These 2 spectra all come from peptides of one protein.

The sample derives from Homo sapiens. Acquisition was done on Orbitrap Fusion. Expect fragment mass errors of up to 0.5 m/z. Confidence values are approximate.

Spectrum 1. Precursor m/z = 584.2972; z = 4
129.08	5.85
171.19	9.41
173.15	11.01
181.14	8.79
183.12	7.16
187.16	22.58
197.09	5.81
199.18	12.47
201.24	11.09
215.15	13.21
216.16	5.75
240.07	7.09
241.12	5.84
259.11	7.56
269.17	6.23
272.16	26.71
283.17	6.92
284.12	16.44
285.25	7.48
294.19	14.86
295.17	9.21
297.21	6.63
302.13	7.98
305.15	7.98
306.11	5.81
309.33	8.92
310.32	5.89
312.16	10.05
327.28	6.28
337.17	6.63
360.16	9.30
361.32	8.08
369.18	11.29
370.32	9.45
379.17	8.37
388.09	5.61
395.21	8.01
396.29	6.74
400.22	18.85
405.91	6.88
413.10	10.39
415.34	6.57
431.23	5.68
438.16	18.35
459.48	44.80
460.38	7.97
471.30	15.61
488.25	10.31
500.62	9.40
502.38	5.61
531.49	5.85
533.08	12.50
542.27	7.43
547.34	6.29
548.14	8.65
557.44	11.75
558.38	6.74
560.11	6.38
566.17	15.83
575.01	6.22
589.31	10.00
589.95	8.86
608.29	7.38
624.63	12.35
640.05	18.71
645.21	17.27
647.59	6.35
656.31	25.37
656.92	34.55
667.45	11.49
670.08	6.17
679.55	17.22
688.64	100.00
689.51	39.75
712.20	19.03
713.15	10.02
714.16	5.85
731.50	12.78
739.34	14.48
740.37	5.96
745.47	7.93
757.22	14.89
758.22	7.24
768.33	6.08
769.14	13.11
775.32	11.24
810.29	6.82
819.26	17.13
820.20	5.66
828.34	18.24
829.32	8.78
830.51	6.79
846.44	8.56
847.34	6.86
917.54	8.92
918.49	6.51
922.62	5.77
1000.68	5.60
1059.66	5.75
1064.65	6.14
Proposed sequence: EATEEQSALPTLM[Oxidation]SVM[Oxidation]LAKPR
Conf.: 99%
Other possibilities: none
Explained peaks:
688.64 → y12++
459.48 → y12+++ or y8++
272.16 → y2
400.22 → y3
640.05 → y11++
828.34 → b8-H2O
679.55 → y12-H2O++
284.12 → b3-H2O
471.30 → y4
731.50 → y6
775.32 → b7
173.15 → a2
589.31 → y10++
917.54 → y8
846.44 → b8
302.13 → b3
542.27 → b5-H2O
183.12 → b2-H2O
918.49 → y8 isotope
1064.65 → y9
431.23 → b4

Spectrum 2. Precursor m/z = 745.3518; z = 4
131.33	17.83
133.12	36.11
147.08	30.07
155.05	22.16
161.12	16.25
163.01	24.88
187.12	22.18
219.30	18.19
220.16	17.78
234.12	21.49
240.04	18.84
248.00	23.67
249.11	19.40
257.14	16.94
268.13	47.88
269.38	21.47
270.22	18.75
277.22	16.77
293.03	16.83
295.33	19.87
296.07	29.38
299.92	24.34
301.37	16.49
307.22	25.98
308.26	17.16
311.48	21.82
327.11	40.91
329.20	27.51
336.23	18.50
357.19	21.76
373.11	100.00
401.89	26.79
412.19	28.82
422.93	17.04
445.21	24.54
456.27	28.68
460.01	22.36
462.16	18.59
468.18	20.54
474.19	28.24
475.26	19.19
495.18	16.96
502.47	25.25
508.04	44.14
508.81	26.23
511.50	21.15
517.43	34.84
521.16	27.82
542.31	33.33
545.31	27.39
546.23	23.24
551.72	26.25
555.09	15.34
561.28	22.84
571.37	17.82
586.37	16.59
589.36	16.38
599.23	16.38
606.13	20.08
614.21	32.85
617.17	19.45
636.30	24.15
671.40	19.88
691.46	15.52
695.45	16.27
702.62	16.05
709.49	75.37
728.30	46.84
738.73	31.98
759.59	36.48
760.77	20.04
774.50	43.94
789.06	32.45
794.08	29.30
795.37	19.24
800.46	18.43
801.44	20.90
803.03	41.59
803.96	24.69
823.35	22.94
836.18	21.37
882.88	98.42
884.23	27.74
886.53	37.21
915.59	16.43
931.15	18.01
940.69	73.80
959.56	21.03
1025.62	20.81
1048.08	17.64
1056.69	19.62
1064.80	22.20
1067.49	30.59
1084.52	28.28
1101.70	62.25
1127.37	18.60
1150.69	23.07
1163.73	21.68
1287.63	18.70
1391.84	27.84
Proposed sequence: GPLNSESSNQSLC[Carbamidomethyl]SVGSLSDKEVETPEK
Conf.: 99%
Other possibilities: none
Explained peaks:
373.11 → y3
882.88 → y16++
1101.70 → b11
268.13 → b3
803.03 → y15++
886.53 → b9
759.59 → y14++
147.08 → y1
456.27 → y4-H2O
1084.52 → b11-NH3
474.19 → y4
155.05 → b2
959.56 → y8

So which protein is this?
Serine/threonine-protein kinase tousled-like 2 (TLK2, Q86UE8).

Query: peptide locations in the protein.
GPLNSESSNQSLCSVGSLSDKEVETPEK (28-55), EATEEQSALPTLMSVMLAKPR (138-158).

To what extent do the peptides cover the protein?
6%, that is 49 of 772 residues.